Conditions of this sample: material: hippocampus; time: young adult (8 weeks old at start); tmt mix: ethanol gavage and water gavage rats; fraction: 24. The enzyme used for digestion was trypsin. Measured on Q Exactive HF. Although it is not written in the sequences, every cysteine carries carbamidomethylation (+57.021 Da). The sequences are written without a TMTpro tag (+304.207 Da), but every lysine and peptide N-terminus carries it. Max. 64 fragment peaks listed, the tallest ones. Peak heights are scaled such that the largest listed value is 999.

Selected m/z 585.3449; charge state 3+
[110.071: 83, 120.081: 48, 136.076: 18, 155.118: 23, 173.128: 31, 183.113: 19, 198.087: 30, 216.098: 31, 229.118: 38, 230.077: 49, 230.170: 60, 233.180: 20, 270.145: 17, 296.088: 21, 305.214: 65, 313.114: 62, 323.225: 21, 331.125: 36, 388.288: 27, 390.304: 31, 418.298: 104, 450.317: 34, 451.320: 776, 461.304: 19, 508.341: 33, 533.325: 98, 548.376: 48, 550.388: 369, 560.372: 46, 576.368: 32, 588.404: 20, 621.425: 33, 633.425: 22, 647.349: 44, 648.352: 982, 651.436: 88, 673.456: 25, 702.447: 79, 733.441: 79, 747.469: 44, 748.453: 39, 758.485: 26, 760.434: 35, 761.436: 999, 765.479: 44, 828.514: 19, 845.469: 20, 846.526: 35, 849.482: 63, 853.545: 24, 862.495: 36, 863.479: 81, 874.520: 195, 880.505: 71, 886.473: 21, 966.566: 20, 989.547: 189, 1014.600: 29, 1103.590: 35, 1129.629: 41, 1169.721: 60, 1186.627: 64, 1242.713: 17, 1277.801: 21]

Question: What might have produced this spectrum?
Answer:
1. IDDLIDNTVK, 99%

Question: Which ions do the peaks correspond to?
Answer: 451.320 -> y(1)+ +K, 550.388 -> y(2)+ +V, 651.436 -> y(3)+ +T, 765.479 -> y(4)+ +N, 880.505 -> y(5)+ +D, 418.298 -> b(1)+ +I, 533.325 -> b(2)+ +D, 648.352 -> b(3)+ +D, 761.436 -> b(4)+ +L, 874.520 -> b(5)+ +I, 989.547 -> b(6)+ +D, 1103.590 -> b(7)+ +N, 633.425 -> y(3)-H2O+, 747.469 -> y(4)-H2O+, 748.453 -> y(4)-NH3+, 862.495 -> y(5)-H2O+, 863.479 -> y(5)-NH3+, 1186.627 -> b(8)-H2O+, 390.304 -> a(1)+, 733.441 -> a(4)+, 846.526 -> a(5)+, 198.087 -> int NT-H2O, 216.098 -> int NT, 229.118 -> int DL, 230.077 -> int DN, 313.114 -> int DNT-H2O, 331.125 -> int DNT, 305.214 -> cleaved tag

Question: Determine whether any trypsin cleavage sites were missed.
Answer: No site was missed.